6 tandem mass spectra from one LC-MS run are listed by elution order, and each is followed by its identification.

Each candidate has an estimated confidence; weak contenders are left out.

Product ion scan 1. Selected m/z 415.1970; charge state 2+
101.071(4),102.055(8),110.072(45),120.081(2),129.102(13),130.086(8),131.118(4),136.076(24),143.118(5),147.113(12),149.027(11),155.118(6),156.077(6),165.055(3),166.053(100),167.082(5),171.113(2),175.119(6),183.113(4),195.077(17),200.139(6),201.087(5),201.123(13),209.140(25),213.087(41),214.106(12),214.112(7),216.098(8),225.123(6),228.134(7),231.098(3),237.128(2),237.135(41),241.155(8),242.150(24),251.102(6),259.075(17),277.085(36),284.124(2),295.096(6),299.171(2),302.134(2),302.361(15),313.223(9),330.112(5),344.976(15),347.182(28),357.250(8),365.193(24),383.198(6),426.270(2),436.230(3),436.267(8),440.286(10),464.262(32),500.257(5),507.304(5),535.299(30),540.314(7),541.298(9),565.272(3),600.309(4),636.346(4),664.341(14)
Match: HVQVAEM[+15.9949]
Match confidence: very strong
Precursor mass error: -0.7 ppm | Protein match: Transcription termination factor Rho (rho, A0A0C9P9X4) | Specificity: one end was not made by the enzyme
Identified fragments: 101.071 [imm. Q] | 102.055 [imm. E] | 110.072 [imm. H] | 143.118 [internal-VA-CO] | 166.053 [y1] | 171.113 [internal-VA] | 200.139 [internal-VQ-CO] | 201.087 [internal-AE] | 209.140 [a2] | 228.134 [internal-VQ] | 231.098 [y2-CH4SO] | 237.135 [b2] | 277.085 [y2-H2O] | 295.096 [y2] | 299.171 [internal-QVA] | 302.134 [y3-CH4SO] | 347.182 [b3-H2O] | 365.193 [b3] | 383.198 [precursor-CH4SO^2] | 436.267 [a4] | 464.262 [b4] | 507.304 [a5] | 535.299 [b5] | 636.346 [a6] | 664.341 [b6]

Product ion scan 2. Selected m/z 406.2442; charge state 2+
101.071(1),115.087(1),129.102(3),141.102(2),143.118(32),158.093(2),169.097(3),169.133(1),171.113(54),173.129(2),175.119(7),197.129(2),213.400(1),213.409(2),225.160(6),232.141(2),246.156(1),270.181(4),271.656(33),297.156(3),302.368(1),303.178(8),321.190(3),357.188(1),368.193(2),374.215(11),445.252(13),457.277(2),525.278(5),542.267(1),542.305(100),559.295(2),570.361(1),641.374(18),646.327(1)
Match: AVVPAQAR
Match confidence: very strong
Precursor mass error: +3.3 ppm | Protein match: Type 4 coupling protein DotL (dotL, Q5ZYC6) | Specificity: one end was not made by the enzyme
Identified fragments: 101.071 [imm. Q] | 141.102 [internal-PA-CO] | 143.118 [a2] | 158.093 [y1-NH3] | 169.097 [internal-PA] | 169.133 [internal-VP-CO] | 171.113 [b2] | 175.119 [y1] | 197.129 [internal-VP] | 246.156 [y2] | 270.181 [b3] | 271.656 [y5^2] | 297.156 [internal-PAQ] | 321.190 [y6^2] | 357.188 [y3-NH3] | 368.193 [internal-PAQA] | 374.215 [y3] | 445.252 [y4] | 525.278 [y5-NH3] | 542.305 [y5] | 641.374 [y6]

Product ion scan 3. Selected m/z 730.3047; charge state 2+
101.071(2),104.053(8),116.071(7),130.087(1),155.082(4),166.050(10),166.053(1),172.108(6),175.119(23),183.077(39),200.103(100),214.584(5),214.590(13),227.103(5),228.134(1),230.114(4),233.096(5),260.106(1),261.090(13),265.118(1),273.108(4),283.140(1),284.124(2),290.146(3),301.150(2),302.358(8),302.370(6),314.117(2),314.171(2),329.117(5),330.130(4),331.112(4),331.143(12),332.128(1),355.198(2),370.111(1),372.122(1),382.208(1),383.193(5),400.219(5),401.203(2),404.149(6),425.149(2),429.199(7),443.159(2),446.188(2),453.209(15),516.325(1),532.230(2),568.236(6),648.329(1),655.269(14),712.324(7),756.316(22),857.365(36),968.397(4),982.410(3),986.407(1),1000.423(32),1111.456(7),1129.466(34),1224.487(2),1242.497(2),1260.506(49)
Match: AQMEE[+14.0157]TTSDYDR
Match confidence: strong
Precursor mass error: +1.1 ppm
Identified fragments: 101.071 [imm. Q] | 104.053 [imm. M] | 172.108 [a2] | 175.119 [y1] | 183.077 [b2-NH3] | 200.103 [b2] | 233.096 [internal-ME-CO] | 260.106 [internal-QM] | 261.090 [internal-ME] | 273.108 [internal-EE[+14.0157]] | 290.146 [y2] | 314.117 [b3-NH3] | 331.143 [b3] | 404.149 [internal-MEE[+14.0157]] | 443.159 [b4-NH3] | 453.209 [y3] | 568.236 [y4] | 655.269 [y5] | 756.316 [y6] | 857.365 [y7] | 982.410 [y8-H2O] | 1000.423 [y8] | 1111.456 [y9-H2O] | 1129.466 [y9] | 1242.497 [y10-H2O] | 1260.506 [y10]

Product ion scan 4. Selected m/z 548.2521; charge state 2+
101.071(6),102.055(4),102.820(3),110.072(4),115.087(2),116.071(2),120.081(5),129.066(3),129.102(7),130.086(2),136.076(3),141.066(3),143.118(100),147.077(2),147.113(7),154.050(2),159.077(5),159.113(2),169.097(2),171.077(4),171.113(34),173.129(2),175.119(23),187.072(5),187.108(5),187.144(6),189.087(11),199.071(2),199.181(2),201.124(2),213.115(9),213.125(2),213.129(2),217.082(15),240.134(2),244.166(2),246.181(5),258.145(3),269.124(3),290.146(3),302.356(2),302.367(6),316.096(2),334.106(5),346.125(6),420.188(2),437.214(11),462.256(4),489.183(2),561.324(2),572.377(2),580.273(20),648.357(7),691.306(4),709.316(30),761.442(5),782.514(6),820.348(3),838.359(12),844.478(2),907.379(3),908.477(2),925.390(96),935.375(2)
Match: AVSEEE[+14.0157]FDR
Match confidence: strong
Precursor mass error: +1.5 ppm
Identified fragments: 102.055 [imm. E] | 120.081 [imm. F] | 143.118 [a2] | 159.113 [internal-VS-CO] | 169.097 [internal-VS-H2O] | 171.113 [b2] | 175.119 [y1] | 187.108 [internal-VS] | 189.087 [internal-SE-CO] | 199.071 [internal-SE-H2O] | 217.082 [internal-SE] | 240.134 [b3-H2O] | 258.145 [b3] | 290.146 [y2] | 346.125 [internal-SEE] | 420.188 [y3-NH3] | 437.214 [y3] | 489.183 [internal-SEEE[+14.0157]] | 580.273 [y4] | 691.306 [y5-H2O] | 709.316 [y5] | 820.348 [y6-H2O] | 838.359 [y6] | 907.379 [y7-H2O] | 925.390 [y7]

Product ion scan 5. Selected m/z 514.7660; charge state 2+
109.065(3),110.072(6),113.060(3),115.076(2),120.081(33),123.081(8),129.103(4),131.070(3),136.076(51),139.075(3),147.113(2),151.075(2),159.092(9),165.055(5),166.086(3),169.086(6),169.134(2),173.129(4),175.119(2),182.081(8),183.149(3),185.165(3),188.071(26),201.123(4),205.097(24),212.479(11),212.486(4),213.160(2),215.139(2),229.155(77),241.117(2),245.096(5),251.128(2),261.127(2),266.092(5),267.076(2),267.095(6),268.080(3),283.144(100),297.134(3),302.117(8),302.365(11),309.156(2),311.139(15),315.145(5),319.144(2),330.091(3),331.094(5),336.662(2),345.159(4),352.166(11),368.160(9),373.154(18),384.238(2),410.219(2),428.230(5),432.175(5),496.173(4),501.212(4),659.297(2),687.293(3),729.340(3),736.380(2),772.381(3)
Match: QWIPM[+15.9949]GAPL
Match confidence: very strong
Precursor mass error: +1.3 ppm | Specificity: one end was not made by the enzyme
Identified fragments: 159.092 [imm. W] | 229.155 [y2] | 297.134 [b2-H2O] | 315.145 [b2] | 410.219 [b3-H2O] | 428.230 [b3] | 729.340 [b6] | 736.380 [b7-CH4SO]

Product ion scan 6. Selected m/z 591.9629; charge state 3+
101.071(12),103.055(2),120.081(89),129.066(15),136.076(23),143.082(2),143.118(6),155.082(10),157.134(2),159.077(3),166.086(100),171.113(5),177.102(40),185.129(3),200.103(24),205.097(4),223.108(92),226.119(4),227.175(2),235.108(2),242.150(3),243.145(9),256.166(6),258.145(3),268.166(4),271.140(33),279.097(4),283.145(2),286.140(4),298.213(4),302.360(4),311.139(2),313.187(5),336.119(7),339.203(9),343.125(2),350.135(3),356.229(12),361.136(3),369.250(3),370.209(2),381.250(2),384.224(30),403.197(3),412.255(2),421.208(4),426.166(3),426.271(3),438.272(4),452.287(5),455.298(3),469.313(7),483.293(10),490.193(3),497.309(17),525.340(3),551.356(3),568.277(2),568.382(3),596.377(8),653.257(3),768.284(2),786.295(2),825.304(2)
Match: GAAAILVGTSDFYDGIGF
Match confidence: strong
Precursor mass error: +2.7 ppm | Protein match: Major outer membrane protein (lpg2961, Q5ZRC1) | Specificity: one end was not made by the enzyme
Identified fragments: 101.071 [a2] | 120.081 [imm. F] | 129.066 [b2] | 136.076 [imm. Y] | 143.082 [internal-AA] | 143.118 [internal-GI-CO] | 157.134 [internal-AI-CO] | 159.077 [internal-GT] | 166.086 [y1] | 171.113 [internal-GI] | 185.129 [internal-AI] | 200.103 [b3] | 205.097 [y2-H2O] | 223.108 [y2] | 227.175 [internal-IL] | 243.145 [a4] | 256.166 [internal-AAI] | 258.145 [internal-VGT] | 271.140 [b4] | 279.097 [internal-YD] | 283.145 [internal-FY-CO] | 286.140 [internal-DGI] | 298.213 [internal-AIL] | 311.139 [internal-FY] | 336.119 [internal-YDG] | 350.135 [internal-SDF] | 356.229 [a5] | 361.136 [internal-GTSD] | 369.250 [internal-AAIL] | 384.224 [b5] | 426.166 [internal-DFY] | 469.313 [a6] | 497.309 [b6] | 568.382 [a7] | 596.377 [b7]

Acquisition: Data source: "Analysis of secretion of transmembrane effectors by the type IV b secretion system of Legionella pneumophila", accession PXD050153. Taxon: Legionella pneumophila. The study asks how transmembrane-domain effectors of Legionella pneumophila are secreted by the type IVb (Dot/Icm) secretion system. Bacterial crude membranes were separated on a sucrose density gradient into 12 fractions, and fractions were analysed by in-gel digestion and LC-MS/MS to profile effector localisation. Some inner membrane samples were urea-extracted before analysis. Enzyme used for proteolysis: trypsin. The mass spectrometer used was Q Exactive, with HCD as the fragmentation method.